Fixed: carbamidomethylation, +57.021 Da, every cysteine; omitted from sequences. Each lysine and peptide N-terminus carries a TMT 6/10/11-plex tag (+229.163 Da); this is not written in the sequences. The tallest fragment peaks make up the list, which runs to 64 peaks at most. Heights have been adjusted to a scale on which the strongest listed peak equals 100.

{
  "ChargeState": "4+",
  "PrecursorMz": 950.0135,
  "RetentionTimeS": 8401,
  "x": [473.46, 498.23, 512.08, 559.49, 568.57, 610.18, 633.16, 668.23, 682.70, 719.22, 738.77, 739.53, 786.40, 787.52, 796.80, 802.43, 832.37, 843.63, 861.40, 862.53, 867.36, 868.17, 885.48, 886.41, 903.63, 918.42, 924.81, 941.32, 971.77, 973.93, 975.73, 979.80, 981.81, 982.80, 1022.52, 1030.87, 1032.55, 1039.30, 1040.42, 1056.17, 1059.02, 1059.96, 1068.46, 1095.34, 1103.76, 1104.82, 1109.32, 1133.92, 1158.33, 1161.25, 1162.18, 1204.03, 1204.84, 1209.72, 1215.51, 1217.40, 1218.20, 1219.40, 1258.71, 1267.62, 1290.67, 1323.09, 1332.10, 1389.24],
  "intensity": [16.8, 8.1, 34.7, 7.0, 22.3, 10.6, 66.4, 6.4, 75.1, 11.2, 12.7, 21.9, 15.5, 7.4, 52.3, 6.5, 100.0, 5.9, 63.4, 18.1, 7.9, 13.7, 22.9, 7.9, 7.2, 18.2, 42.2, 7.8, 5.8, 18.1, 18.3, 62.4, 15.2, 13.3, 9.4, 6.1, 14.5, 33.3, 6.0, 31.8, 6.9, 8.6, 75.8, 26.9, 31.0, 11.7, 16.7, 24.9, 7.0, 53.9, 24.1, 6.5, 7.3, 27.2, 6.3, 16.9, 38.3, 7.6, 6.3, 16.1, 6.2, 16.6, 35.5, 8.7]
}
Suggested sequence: ESIVQVHIEVLDENDNAPEFAKPYQPK
Confidence: 0.99
Elemental formula: C163[13C]12H273N38[15N]3O52
Calculated monoisotopic mass: 3796.0292 Da
Error: -1.1 ppm
Share of listed intensity explained: 61%
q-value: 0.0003
Labelled peaks: 473.46 = y2+ | 512.08 = b7++ | 559.49 = b3+ | 568.57 = b8++ | 610.18 = y6++ | 633.16 = b9++ | 682.70 = b10++ | 719.22 = y8++ | 786.40 = b5+ | 787.52 = b5+ isotope | 796.80 = b12++ | 843.63 = y5-H2O+ | 861.40 = y5+ | 862.53 = y5+ isotope | 885.48 = b6+ | 886.41 = b6+ isotope | 918.42 = b14++ | 924.81 = y12++ | 971.77 = y21+++ | 975.73 = b15++ | 979.80 = b22+++ | 1022.52 = b7+ | 1032.55 = b16++ | 1039.30 = y14++ | 1059.02 = b17-H2O++ | 1068.46 = b17++ | 1103.76 = y15++ | 1161.25 = y16++ | 1267.62 = y18++ | 1332.10 = y19++

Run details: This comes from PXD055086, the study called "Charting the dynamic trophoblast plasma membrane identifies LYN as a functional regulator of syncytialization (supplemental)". The analysed material came from Homo sapiens. Experimental condition: extract: streptavidin enrichment of proximity-biotinylated plasma membrane proteins. Enzyme: trypsin. Recorded with CID fragmentation (instrument: Orbitrap Fusion Lumos). Fragment masses are of low resolution, good to about 0.5 m/z.